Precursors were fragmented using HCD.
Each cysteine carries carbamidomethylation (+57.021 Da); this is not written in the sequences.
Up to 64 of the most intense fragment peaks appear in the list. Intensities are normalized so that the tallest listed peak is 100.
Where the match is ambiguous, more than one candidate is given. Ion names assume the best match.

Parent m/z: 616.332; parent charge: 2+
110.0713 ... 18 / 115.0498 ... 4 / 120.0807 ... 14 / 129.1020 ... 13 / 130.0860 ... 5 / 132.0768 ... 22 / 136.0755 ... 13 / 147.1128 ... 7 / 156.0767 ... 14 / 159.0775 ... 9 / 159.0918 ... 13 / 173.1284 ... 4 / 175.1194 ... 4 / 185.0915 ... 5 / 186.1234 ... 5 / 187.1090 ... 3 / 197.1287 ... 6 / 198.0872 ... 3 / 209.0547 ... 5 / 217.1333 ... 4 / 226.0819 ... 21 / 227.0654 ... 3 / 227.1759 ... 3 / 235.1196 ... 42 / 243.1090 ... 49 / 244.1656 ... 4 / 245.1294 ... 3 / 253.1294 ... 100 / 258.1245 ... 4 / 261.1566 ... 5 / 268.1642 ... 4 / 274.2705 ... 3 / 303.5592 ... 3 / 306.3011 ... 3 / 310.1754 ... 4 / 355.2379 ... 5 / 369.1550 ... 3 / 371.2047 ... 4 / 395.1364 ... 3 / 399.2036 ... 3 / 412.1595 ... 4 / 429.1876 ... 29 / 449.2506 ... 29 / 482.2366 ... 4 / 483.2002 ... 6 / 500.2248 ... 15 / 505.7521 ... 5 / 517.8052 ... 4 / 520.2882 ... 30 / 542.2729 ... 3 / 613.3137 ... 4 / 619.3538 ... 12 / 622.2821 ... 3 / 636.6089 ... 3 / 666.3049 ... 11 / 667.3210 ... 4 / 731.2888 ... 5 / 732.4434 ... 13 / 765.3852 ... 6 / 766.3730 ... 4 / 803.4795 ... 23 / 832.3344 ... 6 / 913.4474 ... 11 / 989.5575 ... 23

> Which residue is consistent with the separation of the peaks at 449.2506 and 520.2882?
That is a gap of 71.0376, so it matches alanine (A) (residue mass 71.0371).

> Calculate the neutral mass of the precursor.
First m/z − 1.00728, then × 2: 1230.649 Da.

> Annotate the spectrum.
156.08 y1 +H, 253.13 y2 +P, 449.25 y4 +PV, 520.29 y5 +A, 619.35 y6 +V, 732.44 y7 +L, 803.48 y8 +A, 989.56 y9 +W, 243.11 b2 +NQ, 429.19 b3 +W, 500.22 b4 +A, 613.31 b5 +L, 235.12 y2-H2O, 226.08 b2-NH3, 412.16 b3-NH3, 483.20 b4-NH3, 197.13 PV internal, 258.12 WA internal, 268.16 VAP internal, 110.07 Imm-H, 159.09 Imm-W

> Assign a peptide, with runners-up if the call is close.
NQWALVAPVPH [99%]

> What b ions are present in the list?
b2, b3, b4 and b5.

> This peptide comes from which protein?
Kelch repeat and BTB domain-containing protein 7 (KBTBD7, Q8WVZ9), residues 462 to 472.

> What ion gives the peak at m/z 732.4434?
For m/z 732.4434, the assignment is y7: the last 7 residues (LVAPVPH), charge 1+.